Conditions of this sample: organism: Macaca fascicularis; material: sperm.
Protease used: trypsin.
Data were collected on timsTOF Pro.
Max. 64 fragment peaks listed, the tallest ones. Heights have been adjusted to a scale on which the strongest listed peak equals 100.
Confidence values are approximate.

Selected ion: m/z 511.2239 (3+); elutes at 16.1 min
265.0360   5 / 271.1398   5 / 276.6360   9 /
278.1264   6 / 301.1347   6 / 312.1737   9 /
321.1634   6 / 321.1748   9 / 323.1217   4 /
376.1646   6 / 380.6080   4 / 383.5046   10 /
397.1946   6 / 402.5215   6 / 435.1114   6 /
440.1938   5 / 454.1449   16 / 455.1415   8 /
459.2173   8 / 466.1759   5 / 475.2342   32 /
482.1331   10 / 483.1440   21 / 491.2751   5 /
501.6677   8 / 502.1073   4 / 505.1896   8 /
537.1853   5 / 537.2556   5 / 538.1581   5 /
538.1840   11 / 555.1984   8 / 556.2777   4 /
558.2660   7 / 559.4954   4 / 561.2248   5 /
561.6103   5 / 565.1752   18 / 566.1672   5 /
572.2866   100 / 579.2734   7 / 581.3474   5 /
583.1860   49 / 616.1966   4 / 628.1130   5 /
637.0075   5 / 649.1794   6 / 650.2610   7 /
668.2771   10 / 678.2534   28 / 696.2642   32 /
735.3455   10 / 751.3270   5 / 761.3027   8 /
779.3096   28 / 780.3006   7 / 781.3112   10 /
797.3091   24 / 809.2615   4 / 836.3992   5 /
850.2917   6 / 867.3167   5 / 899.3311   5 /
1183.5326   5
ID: C(pyrocam)GGSHTLTYPYHR, probability 0.70; else other, probability 0.30
Observed mass: 1530.650 Da
Fragment matches: y2 (312.1737) | y3 (475.2342) | y4 (572.2866) | y5 (735.3455) | y6 (836.3992) | b5 (482.1331) | b6 (583.1860) | b7 (696.2642) | b8 (797.3091) | b6-H2O (565.1752) | b7-H2O (678.2534) | b8-H2O (779.3096) | a5 (454.1449) | a7 (668.2771)